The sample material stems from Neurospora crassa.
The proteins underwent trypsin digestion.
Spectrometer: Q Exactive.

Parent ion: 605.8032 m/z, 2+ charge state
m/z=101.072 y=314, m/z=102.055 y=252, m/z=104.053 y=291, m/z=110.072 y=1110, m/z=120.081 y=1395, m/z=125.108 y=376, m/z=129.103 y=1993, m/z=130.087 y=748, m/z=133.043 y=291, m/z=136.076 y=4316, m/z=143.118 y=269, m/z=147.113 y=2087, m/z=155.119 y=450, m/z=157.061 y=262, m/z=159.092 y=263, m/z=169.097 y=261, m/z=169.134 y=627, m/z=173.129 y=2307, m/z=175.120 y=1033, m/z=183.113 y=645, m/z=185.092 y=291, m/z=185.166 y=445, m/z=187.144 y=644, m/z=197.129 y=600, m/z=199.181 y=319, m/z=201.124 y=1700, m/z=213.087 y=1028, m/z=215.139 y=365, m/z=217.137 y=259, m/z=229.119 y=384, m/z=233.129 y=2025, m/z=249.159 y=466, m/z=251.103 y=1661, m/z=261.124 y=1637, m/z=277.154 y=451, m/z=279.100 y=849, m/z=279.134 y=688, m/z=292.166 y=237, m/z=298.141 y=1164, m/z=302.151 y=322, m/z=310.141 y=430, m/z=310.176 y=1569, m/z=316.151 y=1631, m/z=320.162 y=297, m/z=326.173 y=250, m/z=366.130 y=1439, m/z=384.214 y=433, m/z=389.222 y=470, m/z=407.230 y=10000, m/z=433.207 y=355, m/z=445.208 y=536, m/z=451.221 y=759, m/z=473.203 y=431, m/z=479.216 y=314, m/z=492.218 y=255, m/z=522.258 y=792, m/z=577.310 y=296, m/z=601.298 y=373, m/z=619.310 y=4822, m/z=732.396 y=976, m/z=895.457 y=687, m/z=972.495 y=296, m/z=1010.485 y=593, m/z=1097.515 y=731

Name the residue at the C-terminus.
Lysine (K)

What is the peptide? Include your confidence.
LSDYLPDPYK [confident]

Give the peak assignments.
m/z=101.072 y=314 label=n/a, m/z=102.055 y=252 label=n/a, m/z=104.053 y=291 label=n/a, m/z=110.072 y=1110 label=n/a, m/z=120.081 y=1395 label=n/a, m/z=125.108 y=376 label=n/a, m/z=129.103 y=1993 label=y1-18, m/z=130.087 y=748 label=y1-17, m/z=133.043 y=291 label=n/a, m/z=136.076 y=4316 label=imm Y, m/z=143.118 y=269 label=n/a, m/z=147.113 y=2087 label=y1, m/z=155.119 y=450 label=n/a, m/z=157.061 y=262 label=n/a, m/z=159.092 y=263 label=n/a, m/z=169.097 y=261 label=n/a, m/z=169.134 y=627 label=n/a, m/z=173.129 y=2307 label=a2, m/z=175.120 y=1033 label=n/a, m/z=183.113 y=645 label=b2-18, m/z=185.092 y=291 label=int(PD-28), m/z=185.166 y=445 label=n/a, m/z=187.144 y=644 label=n/a, m/z=197.129 y=600 label=n/a, m/z=199.181 y=319 label=n/a, m/z=201.124 y=1700 label=b2, m/z=213.087 y=1028 label=int(PD), m/z=215.139 y=365 label=n/a, m/z=217.137 y=259 label=n/a, m/z=229.119 y=384 label=n/a, m/z=233.129 y=2025 label=int(PY-28), m/z=249.159 y=466 label=int(YL-28), m/z=251.103 y=1661 label=int(DY-28), m/z=261.124 y=1637 label=int(PY), m/z=277.154 y=451 label=int(YL), m/z=279.100 y=849 label=int(DY), m/z=279.134 y=688 label=n/a, m/z=292.166 y=237 label=y2-18, m/z=298.141 y=1164 label=b3-18, m/z=302.151 y=322 label=n/a, m/z=310.141 y=430 label=int(PDP), m/z=310.176 y=1569 label=y2, m/z=316.151 y=1631 label=b3, m/z=320.162 y=297 label=n/a, m/z=326.173 y=250 label=int(LPD), m/z=366.130 y=1439 label=int(SDY), m/z=384.214 y=433 label=n/a, m/z=389.222 y=470 label=y3-18, m/z=407.230 y=10000 label=y3, m/z=433.207 y=355 label=n/a, m/z=445.208 y=536 label=n/a, m/z=451.221 y=759 label=a4, m/z=473.203 y=431 label=int(PDPY), m/z=479.216 y=314 label=b4, m/z=492.218 y=255 label=n/a, m/z=522.258 y=792 label=y4, m/z=577.310 y=296 label=n/a, m/z=601.298 y=373 label=y5-18, m/z=619.310 y=4822 label=y5, m/z=732.396 y=976 label=y6, m/z=895.457 y=687 label=y7, m/z=972.495 y=296 label=n/a, m/z=1010.485 y=593 label=y8, m/z=1097.515 y=731 label=y9

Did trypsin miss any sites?
Zero.